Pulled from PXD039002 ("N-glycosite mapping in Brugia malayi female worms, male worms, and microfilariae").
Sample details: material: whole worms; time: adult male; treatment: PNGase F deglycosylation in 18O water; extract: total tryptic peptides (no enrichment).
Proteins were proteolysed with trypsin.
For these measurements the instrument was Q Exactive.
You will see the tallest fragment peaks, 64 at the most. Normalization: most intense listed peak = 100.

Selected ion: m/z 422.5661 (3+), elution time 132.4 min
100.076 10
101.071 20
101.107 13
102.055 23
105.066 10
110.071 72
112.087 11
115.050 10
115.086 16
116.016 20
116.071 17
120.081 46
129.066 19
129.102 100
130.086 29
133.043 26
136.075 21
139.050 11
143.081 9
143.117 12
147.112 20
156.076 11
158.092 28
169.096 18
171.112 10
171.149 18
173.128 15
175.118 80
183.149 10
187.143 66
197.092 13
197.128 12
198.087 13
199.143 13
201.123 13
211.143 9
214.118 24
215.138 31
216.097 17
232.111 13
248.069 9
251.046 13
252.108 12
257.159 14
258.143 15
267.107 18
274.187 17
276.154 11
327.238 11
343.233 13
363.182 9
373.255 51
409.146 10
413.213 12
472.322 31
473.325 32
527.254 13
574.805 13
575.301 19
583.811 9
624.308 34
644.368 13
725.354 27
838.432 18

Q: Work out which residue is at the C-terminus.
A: K, that is, lysine.

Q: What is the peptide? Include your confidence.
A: VNTLITPNHEK, 0.99

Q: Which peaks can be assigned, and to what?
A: 101.107 K immonium, 102.055 E immonium, 110.071 H immonium, 129.102 y1-H2O, 130.086 y1-NH3, 147.112 y1, 197.092 b2-NH3, 214.118 b2, 258.143 y2-H2O, 276.154 y2, 363.182 y6++, 413.213 y3, 527.254 y4, 574.805 y10-H2O++, 575.301 y10-NH3++, 583.811 y10++, 624.308 y5, 725.354 y6, 838.432 y7

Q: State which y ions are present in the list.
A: y1, y2, y3, y4, y5, y6, y7 and y10.

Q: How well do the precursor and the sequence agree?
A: Expected m/z 422.5665; deviation -0.9 ppm.